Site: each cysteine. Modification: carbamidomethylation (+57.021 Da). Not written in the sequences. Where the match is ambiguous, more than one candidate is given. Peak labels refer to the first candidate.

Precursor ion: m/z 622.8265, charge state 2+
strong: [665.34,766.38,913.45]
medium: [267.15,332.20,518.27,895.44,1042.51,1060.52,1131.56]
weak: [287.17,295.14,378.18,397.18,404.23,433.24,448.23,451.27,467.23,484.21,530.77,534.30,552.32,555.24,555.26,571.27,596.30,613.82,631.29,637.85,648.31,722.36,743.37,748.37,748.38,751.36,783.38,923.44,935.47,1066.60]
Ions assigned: y4 at 404.23 | y5 at 518.27 | y6 at 665.34 | y7 at 766.38 | y8 at 913.45 | y9 at 1060.52 | y9 2+ at 530.77 | y10 at 1131.56 | b3 at 332.20 | y6-NH3 at 648.31 | y7-H2O at 748.37 | y8-H2O at 895.44 | y8-H2O 2+ at 448.23 | y9-H2O at 1042.51 | precursor-H2O 2+ at 613.82 | int FF-CO at 267.15 | int FF at 295.14 | int AFFT at 467.23
Match: LAFFTFNGTAR [confident, 99%]
PTMs: none | Calculated mass: 1243.6350 Da | Mass error: +2.8 ppm | Intensity explained: 85% | Bonds covered: 7 of 10 | Source protein: NADH-quinone oxidoreductase chain L (nuoL, A0A0H3C8S0) | Taxon: Caulobacter vibrioides

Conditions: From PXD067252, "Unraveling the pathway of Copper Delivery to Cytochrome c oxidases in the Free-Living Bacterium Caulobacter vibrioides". The sample was taken from Caulobacter vibrioides NA1000. The digestion used trypsin. The spectra were recorded on timsTOF Pro.